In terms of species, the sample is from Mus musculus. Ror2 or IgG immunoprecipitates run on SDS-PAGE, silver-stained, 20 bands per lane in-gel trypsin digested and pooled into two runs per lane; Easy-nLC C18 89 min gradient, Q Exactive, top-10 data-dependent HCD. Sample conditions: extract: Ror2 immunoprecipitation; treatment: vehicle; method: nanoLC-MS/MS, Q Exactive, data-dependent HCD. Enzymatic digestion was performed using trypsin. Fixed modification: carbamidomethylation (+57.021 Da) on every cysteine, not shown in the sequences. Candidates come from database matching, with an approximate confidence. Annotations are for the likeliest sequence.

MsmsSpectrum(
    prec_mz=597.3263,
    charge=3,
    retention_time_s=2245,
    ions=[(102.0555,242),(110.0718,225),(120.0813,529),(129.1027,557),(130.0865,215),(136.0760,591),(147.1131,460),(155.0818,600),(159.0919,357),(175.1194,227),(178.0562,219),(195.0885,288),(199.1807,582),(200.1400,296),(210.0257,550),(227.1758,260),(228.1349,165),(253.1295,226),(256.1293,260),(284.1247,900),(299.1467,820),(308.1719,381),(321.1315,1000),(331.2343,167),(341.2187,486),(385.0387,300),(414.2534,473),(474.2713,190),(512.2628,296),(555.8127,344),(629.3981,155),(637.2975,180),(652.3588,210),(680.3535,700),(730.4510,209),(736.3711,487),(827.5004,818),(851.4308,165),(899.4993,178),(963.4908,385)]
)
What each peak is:
y1 +K 147.11
y3 +AI 331.23
y6 +QAV 629.40
y7 +T 730.45
y8 +P 827.50
y8(2+) 414.25
y11(2+) +PGE 555.81
b2 +GH 195.09
b3 +L 308.17
b5 +FG 512.26
b7 +PA 680.35
y1-H2O 129.10
y1-NH3 130.09
a7 652.36
int PGE 284.12
Imm-E 102.06
Imm-H 110.07
Imm-F 120.08
Sequences that fit: {"GHLFGPAPGEPTQAVAIK": "99%"}
Chemical formula: C82H128N22O23 | Monoisotopic mass: 1788.9523 Da | Matched intensity: 46% | Cleavages seen: 9 of 17 | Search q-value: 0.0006 | Protein match: Tyrosine-protein kinase transmembrane receptor ROR2 (Ror2, Q9Z138) | Protein positions: 490-507 | Organism: Mus musculus | Measured neutral mass: 1788.957 Da | Order not fixed by the main ion series: G1-H2, F4-G5, P6-A7, P8-E10, Q13-V15, A16-I17